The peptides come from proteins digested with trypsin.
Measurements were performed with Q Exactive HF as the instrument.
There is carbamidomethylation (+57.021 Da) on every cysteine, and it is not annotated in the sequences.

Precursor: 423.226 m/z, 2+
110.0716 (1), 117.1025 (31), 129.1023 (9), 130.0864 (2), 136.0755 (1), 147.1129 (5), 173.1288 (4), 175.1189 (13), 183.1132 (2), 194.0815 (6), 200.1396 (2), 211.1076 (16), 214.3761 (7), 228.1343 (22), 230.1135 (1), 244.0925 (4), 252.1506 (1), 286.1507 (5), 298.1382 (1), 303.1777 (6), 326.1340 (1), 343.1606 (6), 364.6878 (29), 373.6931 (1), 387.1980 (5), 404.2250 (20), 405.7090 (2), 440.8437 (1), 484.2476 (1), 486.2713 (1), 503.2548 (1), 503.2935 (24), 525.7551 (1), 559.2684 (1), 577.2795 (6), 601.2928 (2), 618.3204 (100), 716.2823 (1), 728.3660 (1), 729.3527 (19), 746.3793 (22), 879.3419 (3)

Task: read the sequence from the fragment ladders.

The precursor at m/z 423.226 with charge 2+ has a neutral mass of 844.437 Da.

y ladder as read from the C-terminus, with water plus a proton (19.018) as the base:
y1 175.1189: +156.1011 = R
y2 303.1777: +128.0588 = Q
y3 404.2250: +101.0473 = T
y4 503.2935: +99.0685 = V
y5 618.3204: +115.0269 = D
y6 746.3793: +128.0589 = Q
Subtracting the last y ion from MH+: 99.07 = V

b ladder, read from the N-terminal end, beginning with a proton (1.007):
b2 228.1343: +227.1270 = tentatively A + R, or L/I + N, or Q + V, order unknown
b3 343.1606: +115.0263 = D

The sequence assigned to this spectrum is VQDVTQR, and its computed mass is 844.440 Da.

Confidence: high
Marked peaks: {"175.12": "y1", "200.14": "a2", "211.11": "b2-NH3", "228.13": "b2", "230.11": "internal TQ", "244.09": "internal QD", "252.15": "y4 2+", "286.15": "y2-NH3", "303.18": "y2", "326.13": "b3-NH3", "343.16": "b3", "364.69": "y6-H2O 2+", "373.69": "y6 2+", "387.20": "y3-NH3", "404.23": "y3", "486.27": "y4-NH3", "503.29": "y4", "601.29": "y5-NH3", "618.32": "y5", "728.37": "y6-H2O", "729.35": "y6-NH3", "746.38": "y6"}